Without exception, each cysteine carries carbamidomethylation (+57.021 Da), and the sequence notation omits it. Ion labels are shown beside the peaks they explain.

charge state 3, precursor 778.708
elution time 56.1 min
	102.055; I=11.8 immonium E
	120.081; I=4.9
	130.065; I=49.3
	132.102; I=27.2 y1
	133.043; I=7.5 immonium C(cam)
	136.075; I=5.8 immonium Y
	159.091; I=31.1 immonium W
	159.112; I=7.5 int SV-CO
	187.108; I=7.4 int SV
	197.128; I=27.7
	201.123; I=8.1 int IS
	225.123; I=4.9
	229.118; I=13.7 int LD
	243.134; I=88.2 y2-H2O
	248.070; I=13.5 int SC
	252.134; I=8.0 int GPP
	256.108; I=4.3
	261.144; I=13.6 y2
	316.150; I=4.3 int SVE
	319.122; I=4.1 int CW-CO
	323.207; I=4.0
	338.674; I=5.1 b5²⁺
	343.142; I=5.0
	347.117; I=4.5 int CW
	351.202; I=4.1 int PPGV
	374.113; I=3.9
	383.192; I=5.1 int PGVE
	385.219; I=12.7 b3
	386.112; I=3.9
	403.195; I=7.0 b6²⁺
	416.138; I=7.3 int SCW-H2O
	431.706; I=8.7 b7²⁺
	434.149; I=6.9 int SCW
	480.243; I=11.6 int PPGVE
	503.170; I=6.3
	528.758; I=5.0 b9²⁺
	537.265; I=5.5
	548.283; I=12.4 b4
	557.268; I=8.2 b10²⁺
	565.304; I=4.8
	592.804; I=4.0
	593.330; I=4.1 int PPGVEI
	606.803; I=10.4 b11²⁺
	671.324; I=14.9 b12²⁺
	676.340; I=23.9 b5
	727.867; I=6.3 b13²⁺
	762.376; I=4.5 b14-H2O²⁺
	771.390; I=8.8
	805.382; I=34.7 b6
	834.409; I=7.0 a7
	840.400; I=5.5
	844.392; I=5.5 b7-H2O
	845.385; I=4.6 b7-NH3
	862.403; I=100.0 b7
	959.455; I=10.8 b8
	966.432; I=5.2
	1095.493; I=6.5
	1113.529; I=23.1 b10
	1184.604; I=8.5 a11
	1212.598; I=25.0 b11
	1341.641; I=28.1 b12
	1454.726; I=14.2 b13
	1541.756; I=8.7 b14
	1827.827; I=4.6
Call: RLDYQEGPPGVEISCWSVEL
Conf.: very strong
Chemical formula: C103H156N26O34S; Protein's organism: Homo sapiens

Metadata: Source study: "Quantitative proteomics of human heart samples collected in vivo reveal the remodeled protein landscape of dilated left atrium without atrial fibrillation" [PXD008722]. The biological source of the sample is Homo sapiens. Sample details: material: right atrium biopsy; clinical group: mitral valve regurgitation; fraction: 3. enzyme=trypsin. The fragmentation method was HCD, and the measurements were made on Q Exactive.